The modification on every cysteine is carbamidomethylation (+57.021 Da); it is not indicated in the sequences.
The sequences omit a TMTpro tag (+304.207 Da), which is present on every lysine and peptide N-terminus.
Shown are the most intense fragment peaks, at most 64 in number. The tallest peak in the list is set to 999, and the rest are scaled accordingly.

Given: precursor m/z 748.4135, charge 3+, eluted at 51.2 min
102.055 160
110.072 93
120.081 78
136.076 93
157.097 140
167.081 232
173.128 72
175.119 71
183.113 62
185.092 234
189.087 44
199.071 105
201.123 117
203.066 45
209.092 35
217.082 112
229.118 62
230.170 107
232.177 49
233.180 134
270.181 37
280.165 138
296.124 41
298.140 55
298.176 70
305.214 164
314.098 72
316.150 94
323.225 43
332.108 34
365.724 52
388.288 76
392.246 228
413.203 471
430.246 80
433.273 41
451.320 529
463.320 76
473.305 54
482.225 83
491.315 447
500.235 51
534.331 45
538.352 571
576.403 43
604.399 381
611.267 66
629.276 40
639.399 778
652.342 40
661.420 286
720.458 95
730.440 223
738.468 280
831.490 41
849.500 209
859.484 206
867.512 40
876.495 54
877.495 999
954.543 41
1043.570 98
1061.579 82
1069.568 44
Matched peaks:
m/z 877.495: b6
m/z 639.399: y3
m/z 538.352: y2
m/z 451.320: y1
m/z 413.203: int PSLD
m/z 491.315: b2
m/z 604.399: b3
m/z 661.420: b4
m/z 738.468: y4
m/z 185.092: int PS
m/z 167.081: int PS-H2O
m/z 392.246: b1
m/z 730.440: b5-H2O
m/z 849.500: y5-H2O
m/z 859.484: b6-H2O
m/z 305.214: tag ion
m/z 102.055: imm(E)
m/z 157.097: int PS-CO
m/z 280.165: int PSL-H2O
m/z 201.123: int SL
m/z 217.082: int SE
m/z 199.071: int SE-H2O
m/z 1043.570: b8-H2O
m/z 720.458: y4-H2O
m/z 316.150: int SLD
m/z 1061.579: b8
m/z 463.320: a2
m/z 173.128: int SL-CO
m/z 314.098: int DSE-H2O
m/z 298.176: int PSL
m/z 229.118: int LD
m/z 183.113: int SL-H2O
m/z 298.140: int SLD-H2O
m/z 473.305: b2-H2O
m/z 500.235: int PSLDS
m/z 203.066: int DS
m/z 1069.568: y7
m/z 189.087: int TS
m/z 576.403: a3
m/z 954.543: y6
m/z 629.276: int PSLDSE
m/z 867.512: y5
m/z 270.181: int VLG
m/z 332.108: int DSE
Assignment: SVLGSEPSLDSEVTSK (very strong, 99%)
Modified residues: only the fixed ones | Molecular formula: C84[13C]14H165N19[15N]4O35 | Calculated monoisotopic mass: 2242.2190 Da | Mass error: -0.1 ppm | Protein's organism: Homo sapiens | Neutral mass: 2242.219 Da | Order taken from the database: S5-E6, P7-S8

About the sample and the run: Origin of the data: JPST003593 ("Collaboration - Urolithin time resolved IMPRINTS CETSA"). Sample: Homo sapiens. The sample: strain: HEK293; material: cells; fraction: 8. Protein cleavage by trypsin. The mass spectrometer used was Q Exactive, with HCD as the fragmentation method.